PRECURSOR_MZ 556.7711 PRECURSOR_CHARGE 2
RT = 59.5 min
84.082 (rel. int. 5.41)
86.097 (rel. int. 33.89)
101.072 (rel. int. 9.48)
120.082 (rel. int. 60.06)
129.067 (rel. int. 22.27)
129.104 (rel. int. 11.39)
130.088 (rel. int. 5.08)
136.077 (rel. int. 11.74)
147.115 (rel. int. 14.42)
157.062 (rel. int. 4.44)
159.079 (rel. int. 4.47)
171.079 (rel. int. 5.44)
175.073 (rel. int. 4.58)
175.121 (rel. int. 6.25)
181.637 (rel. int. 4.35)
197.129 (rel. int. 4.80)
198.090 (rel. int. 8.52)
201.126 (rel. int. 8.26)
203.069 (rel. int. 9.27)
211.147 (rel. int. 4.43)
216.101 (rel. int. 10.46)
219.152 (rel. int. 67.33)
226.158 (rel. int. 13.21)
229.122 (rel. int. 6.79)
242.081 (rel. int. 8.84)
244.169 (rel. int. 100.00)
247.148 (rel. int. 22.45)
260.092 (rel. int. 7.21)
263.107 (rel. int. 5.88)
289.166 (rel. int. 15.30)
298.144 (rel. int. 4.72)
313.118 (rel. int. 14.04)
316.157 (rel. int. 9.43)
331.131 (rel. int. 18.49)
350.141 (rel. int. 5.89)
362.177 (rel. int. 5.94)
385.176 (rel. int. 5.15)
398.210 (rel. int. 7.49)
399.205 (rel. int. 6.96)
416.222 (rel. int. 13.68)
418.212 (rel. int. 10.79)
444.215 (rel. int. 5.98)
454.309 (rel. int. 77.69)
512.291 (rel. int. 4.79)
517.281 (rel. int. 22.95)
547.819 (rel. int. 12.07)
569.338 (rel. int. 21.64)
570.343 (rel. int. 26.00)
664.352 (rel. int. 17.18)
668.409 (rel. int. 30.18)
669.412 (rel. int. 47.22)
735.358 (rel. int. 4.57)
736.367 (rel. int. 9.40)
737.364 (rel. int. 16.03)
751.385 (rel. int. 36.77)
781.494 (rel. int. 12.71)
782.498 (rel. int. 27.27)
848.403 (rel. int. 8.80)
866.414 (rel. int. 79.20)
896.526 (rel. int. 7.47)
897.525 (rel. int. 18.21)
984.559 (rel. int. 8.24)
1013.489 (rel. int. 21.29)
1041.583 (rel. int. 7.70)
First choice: VFDSFVEGGR
Confidence: 0.99
Alternative assignments: none in contention
Modifications: none
Molecular formula: C50H73N13O16
Precursor error: -2.0 ppm
Explained intensity: 34%
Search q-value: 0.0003
Order not fixed by the main ion series: none
Peak annotations: 175.121 is y_1 +R | 289.166 is y_3 +GG | 418.212 is y_4 +E | 517.281 is y_5 +V | 664.352 is y_6 +F | 751.385 is y_7 +S | 866.414 is y_8 +D | 1013.489 is y_9 +F | 247.148 is b_2 +VF | 362.177 is b_3 +D | 848.403 is y_8-H2O | 219.152 is a_2 | 350.141 is internal FDS | 120.082 is imm. F
Probably co-isolated: AGSDLVDPLPK, charge 2, m/z 556.30; its peaks: 129.067 is b_2 | 147.115 is y_1 | 216.101 is b_3 | 244.169 is y_2 | 331.131 is b_4 | 444.215 is b_5 | 454.309 is y_4 | 569.338 is y_5 | 668.409 is y_6 | 781.494 is y_7 | 896.526 is y_8

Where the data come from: The sample is from Arabidopsis thaliana. Sample details: genotype: DCS2 overexpression (YFP tag); treatment: immunoprecipitation bait DCS2 (YFP tag). Proteins were subjected to digestion with trypsin. Mass spectrometer: Orbitrap Fusion. Fragmentation method: HCD.